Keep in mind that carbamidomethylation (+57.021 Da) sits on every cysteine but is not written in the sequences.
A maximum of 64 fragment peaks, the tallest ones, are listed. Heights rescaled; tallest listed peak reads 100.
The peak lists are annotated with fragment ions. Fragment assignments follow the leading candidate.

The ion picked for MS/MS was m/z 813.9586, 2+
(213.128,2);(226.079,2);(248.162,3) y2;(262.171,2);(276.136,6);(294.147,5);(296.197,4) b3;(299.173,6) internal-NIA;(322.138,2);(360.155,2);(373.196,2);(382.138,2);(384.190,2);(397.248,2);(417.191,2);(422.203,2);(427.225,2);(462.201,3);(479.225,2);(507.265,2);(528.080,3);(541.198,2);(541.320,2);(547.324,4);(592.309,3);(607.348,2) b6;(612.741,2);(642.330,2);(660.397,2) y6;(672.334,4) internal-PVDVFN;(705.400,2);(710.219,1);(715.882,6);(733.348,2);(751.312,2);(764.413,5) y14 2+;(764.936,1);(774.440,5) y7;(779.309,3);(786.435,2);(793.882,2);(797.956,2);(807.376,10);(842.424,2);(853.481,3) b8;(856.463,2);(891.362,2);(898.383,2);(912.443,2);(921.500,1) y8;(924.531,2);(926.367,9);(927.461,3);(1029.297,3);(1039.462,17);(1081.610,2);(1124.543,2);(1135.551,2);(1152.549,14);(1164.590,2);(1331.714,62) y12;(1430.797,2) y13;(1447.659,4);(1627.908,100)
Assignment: VPVPVDVFNIADITK - near certain, 99%
Modifications: none | Chemical formula: C76H123N17O22 | Theoretical neutral mass: 1625.9029 Da | Intensity explained: 28% | Backbone bonds with an ion: 8 of 14 | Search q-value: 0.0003 | Measured neutral mass: 1625.903 Da | Cleavage: one end was not made by the enzyme | Residues whose order the peaks leave open: P4-D6, I10-I13, T14-K15

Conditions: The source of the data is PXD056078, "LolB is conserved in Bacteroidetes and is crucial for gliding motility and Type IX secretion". The sample derives from Flavobacterium johnsoniae. Protease: trypsin. Instrument: timsTOF Pro.